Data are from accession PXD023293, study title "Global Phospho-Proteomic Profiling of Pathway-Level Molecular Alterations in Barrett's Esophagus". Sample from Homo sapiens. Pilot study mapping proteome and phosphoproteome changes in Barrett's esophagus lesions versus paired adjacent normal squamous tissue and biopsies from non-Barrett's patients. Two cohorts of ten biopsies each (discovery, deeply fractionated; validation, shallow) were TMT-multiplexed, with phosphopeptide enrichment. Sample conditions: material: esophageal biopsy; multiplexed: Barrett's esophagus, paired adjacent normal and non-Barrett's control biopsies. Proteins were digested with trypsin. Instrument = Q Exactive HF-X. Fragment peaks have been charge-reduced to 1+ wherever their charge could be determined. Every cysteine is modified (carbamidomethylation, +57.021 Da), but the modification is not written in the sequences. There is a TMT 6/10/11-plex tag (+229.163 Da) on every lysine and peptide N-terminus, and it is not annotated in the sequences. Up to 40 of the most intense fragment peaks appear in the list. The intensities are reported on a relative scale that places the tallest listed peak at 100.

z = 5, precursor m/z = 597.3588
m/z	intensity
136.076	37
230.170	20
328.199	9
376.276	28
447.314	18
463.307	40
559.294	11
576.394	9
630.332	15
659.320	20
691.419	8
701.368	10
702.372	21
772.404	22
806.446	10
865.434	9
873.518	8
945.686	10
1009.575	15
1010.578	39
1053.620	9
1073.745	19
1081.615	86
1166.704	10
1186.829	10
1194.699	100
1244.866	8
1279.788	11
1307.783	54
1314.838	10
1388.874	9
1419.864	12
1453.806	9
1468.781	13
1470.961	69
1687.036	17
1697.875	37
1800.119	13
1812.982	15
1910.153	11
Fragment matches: 376.276 y1 +K, 1244.866 y5, 1470.961 y7 +PE, 1687.036 y9 +TD, 1800.119 y10 +I, 659.320 b5, 772.404 b6 +L, 1910.153 y11-H2O, 230.170 cleaved tag
Putative IDs:
1) DAGEGLLAVQITDPEGKPKK (0.90)
Modifications: only the fixed ones | Calculated monoisotopic mass: 2981.7573 Da | Backbone bonds with an ion: 7 of 19 | Observed mass: 2981.758 Da